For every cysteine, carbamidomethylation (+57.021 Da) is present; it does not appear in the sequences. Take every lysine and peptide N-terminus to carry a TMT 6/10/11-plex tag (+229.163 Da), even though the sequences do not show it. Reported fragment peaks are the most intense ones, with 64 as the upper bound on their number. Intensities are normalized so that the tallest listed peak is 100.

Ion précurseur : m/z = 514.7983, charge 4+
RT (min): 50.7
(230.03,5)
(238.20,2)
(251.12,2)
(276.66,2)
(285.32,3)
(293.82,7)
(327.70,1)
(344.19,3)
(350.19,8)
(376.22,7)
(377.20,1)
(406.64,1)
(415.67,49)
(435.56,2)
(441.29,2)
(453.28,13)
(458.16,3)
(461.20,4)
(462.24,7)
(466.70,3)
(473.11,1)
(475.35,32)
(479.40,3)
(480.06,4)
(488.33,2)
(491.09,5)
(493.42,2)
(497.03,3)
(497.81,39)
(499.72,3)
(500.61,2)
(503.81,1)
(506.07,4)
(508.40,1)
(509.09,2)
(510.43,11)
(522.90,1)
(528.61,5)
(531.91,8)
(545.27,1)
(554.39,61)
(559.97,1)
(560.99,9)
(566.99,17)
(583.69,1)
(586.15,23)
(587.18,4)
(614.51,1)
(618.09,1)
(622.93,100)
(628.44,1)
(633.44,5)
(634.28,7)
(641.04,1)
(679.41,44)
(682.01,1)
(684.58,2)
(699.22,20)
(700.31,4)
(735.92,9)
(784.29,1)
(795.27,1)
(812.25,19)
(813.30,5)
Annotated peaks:
ion	m/z
y1 +K	376.22
y6^2+	497.81
y7^2+ +L	554.39
y8^2+ +H	622.93
y8^3+	415.67
y9^2+ +L	679.41
y10^2+ +L	735.92
b1 +N	344.19
b2 +N	458.16
b3 +Q	586.15
b4 +L	699.22
b4^2+	350.19
b5 +L	812.25
b6^2+ +H	475.35
b7^2+ +L	531.91
b8^2+ +A	566.99
b12^3+	560.99
y9^3+ or y5-H2O^2+	453.28
precursor-H2O^4+	510.43
y1 iso1	377.20
b3 iso1	587.18
b4 iso1	700.31
b5 iso1	813.30
Possible identities:
1. NNQLLHLAFREDK 0.99
PTMs: only the fixed ones
Molecular formula: C86[13C]8H152N24[15N]2O25
Matched intensity: 82%
Cleavages seen: 9 of 12
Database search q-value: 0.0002
From protein: Protein rogdi homolog (Rogdi, Q3TDK6)
Location: 94-106
Organism: Mus musculus
Residues the ladder does not order: F9-D12

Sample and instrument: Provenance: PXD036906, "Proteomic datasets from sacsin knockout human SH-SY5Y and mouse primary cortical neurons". The sample derives from Mus musculus. The protein sample was treated with trypsin for digestion. Fragmentation = CID. MS2 resolution: low (0.5 m/z tolerance).